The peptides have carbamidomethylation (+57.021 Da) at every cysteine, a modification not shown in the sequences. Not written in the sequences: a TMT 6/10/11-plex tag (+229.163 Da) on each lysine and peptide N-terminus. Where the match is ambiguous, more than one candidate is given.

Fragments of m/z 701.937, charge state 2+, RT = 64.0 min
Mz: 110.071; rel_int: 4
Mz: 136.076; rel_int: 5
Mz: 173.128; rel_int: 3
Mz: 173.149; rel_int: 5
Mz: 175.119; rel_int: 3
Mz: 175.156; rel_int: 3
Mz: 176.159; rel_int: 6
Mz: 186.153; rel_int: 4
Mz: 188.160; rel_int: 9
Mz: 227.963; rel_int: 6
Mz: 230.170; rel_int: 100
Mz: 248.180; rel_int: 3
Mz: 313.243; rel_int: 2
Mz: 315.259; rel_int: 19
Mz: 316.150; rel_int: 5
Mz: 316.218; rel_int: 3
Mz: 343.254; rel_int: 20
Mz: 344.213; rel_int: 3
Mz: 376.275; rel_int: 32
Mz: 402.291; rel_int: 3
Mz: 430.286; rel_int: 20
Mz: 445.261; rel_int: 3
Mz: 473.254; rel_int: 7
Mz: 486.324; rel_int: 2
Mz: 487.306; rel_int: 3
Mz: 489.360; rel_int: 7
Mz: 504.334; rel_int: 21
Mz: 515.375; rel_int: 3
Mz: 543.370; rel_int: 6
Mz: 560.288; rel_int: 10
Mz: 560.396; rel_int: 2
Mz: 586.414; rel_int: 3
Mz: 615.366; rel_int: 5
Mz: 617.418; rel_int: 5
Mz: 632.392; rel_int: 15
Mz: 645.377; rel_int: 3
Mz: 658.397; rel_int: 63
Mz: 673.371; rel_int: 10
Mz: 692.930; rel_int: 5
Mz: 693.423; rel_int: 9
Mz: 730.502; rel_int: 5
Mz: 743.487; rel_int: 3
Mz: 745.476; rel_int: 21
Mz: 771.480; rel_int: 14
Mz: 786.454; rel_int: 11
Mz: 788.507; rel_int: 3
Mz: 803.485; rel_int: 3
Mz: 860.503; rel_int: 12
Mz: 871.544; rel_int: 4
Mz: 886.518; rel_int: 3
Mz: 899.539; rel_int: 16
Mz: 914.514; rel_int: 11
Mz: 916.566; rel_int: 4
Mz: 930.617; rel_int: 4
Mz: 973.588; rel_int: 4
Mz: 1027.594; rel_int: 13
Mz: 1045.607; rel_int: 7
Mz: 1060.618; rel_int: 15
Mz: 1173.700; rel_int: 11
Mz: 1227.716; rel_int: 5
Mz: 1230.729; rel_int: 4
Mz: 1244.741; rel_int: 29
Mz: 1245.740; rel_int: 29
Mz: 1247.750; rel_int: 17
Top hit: LSLDLQQK 50% / LSLDIQQK 50%
Neutral mass: 1401.859 Da
Matched peaks (top candidate): cleaved tag = 230.170 | a1 = 315.259 | internal SLD = 316.150 | b1 = 343.254 | y1 = 376.275 | a2 = 402.291 | b2 = 430.286 | y2-H2O = 486.324 | y2 = 504.334 | a3 = 515.375 | b3 = 543.370 | y3-NH3 = 615.366 | y3 = 632.392 | b4 = 658.397 | parent-H2O++ = 692.930 | parent-NH3++ = 693.423 | a5 = 743.487 | y4 = 745.476 | b5 = 771.480 | y5 = 860.503 | a6 = 871.544 | b6 = 899.539 | y6 = 973.588 | b7 = 1027.594 | y7 = 1060.618

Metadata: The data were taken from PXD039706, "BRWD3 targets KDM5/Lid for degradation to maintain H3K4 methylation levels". The sample originates from Drosophila melanogaster. The sample: material: embryos; time: 18-24 h after egg laying; extract: anti-HA immunoprecipitation; mixed conditions: BRWD3-HA IP and Oregon-R control IP, 3 replicates each. Digest: trypsin. Note that the data were acquired on Orbitrap Fusion with HCD fragmentation.